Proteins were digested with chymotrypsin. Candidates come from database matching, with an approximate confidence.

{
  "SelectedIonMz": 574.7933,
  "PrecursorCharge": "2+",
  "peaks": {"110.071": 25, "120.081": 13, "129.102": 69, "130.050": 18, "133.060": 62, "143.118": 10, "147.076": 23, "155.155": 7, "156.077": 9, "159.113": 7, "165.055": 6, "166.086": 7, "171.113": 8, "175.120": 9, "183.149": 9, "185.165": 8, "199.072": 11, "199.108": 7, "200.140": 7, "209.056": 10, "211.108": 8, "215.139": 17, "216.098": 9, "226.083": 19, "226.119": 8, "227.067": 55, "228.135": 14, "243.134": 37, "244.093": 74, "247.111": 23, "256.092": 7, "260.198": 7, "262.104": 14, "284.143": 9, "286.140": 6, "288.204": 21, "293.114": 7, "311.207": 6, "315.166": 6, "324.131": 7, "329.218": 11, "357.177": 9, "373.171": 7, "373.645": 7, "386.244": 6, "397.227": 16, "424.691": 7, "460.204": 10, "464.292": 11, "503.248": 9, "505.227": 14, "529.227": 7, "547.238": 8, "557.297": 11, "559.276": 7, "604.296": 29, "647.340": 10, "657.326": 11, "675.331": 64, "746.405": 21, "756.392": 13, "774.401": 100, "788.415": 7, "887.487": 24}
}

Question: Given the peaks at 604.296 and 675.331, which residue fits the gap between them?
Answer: They sit 71.035 apart, and that matches alanine (A) (residue mass 71.037).

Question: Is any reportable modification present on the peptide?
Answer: None.

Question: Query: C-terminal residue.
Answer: N = asparagine.

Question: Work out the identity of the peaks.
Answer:
mz,ion
133.06,y1+
262.10,y2+
505.23,b5+
604.30,b6+
675.33,b7+
774.40,b8+
887.49,b9+
244.09,y2-H2O+
357.18,y3-H2O+
199.11,b2-NH3+
286.14,b3-NH3+
373.17,b4-NH3+
657.33,b7-H2O+
756.39,b8-H2O+
647.34,a7+
746.41,a8+

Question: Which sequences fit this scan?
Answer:
#1 KSSSDVAVIEN (firm, 99%)

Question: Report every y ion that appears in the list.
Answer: y1 and y2.